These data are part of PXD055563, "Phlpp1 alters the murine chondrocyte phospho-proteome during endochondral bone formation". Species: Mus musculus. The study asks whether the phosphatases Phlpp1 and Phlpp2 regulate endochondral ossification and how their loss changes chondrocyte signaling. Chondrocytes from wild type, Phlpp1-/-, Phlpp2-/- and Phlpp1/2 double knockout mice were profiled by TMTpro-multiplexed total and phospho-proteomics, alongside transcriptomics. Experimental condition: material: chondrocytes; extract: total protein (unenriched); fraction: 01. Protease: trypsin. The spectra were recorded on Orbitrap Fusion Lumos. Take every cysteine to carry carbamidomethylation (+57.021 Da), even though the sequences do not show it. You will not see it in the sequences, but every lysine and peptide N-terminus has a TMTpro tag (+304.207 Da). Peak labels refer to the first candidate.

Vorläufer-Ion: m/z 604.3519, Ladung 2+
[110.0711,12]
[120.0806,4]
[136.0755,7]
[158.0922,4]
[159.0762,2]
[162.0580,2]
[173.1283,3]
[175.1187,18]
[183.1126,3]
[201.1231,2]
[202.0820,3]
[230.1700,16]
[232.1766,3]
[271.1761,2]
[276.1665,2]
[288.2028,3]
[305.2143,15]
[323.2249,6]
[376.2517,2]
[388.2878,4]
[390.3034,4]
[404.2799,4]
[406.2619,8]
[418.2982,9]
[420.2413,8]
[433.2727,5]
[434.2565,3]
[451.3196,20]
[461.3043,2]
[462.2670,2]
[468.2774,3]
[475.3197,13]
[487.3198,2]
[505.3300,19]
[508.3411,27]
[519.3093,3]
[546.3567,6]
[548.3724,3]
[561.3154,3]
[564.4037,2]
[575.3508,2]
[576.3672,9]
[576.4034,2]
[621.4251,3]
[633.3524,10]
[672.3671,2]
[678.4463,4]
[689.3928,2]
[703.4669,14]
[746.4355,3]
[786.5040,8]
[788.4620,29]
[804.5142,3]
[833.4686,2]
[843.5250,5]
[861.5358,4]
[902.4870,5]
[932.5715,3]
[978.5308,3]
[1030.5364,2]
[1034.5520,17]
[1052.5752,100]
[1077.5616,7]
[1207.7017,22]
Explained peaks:
175.1187,y1 +R
288.2028,y2 +L
462.2670,y4 +SS
575.3508,y5 +L
689.3928,y6 +N
788.4620,y7 +V
420.2413,b1 +D
519.3093,b2 +V
633.3524,b3 +N
746.4355,b4 +L
833.4686,b5 +S
158.0922,y1-NH3
271.1761,y2-NH3
672.3671,y6-NH3
902.4870,b6-H2O
305.2143,cleaved tag
Possible identities:
- DVNLSSLR (0.99)
Modified residues: only the fixed ones; Formula: C45[13C]7H91N13[15N]2O17; Monoisotopic mass: 1206.6893 Da; Backbone bonds with an ion: 7 of 7; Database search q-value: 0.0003; From protein: Disco interacting protein 2 homolog C (Dip2c, E9PWR4); Residues: 608-615; Protein's organism: Mus musculus; Neutral mass: 1206.689 Da; Order taken from the database: none
Likely co-fragmented peptide: TVVVTGANSGIGK, 3+, precursor 604.37. Ions: y1 451.3196, b2 505.3300, y2 508.3411, y3 621.4251, y4 678.4463, b4 703.4669, b5 804.5142, b6 861.5358, b7 932.5715, y10 1207.7017